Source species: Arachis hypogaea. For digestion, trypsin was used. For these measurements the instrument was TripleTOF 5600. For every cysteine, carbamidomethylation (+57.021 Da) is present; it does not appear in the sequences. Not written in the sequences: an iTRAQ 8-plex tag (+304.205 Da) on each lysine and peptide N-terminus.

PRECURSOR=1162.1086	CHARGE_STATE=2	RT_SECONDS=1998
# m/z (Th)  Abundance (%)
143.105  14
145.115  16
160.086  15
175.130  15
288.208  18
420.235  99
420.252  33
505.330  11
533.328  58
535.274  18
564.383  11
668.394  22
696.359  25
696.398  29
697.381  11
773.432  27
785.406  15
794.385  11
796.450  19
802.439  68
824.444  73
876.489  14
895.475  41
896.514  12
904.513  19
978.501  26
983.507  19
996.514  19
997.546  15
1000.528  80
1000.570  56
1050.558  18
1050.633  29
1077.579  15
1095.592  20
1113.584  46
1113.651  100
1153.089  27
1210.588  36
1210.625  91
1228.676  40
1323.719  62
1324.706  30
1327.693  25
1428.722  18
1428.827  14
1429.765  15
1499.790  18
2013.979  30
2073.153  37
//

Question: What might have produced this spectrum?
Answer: DLYQATVDIPTPGLTATSR
How sure: 0.99

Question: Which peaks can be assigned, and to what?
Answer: 420.235 is b1; 505.330 is a2; 533.328 is b2; 535.274 is y5; 668.394 is a3; 696.398 is b3; 785.406 is y8-NH3; 796.450 is a4; 802.439 is y8; 824.444 is b4; 895.475 is b5; 978.501 is b6-H2O; 983.507 is y10-NH3; 996.514 is b6; 1000.528 is y10; 1077.579 is b7-H2O; 1095.592 is b7; 1210.625 is b8; 1228.676 is y12; 1323.719 is b9; 1499.790 is y15

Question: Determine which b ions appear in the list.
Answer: b1, b2, b3, b4, b5, b6, b7, b8 and b9.

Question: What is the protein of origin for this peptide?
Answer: Carbohydrate-binding-like fold protein (Ahy_A06g027131, A0A445CMQ2), residues 1231 to 1249 (shared; other genes: 1).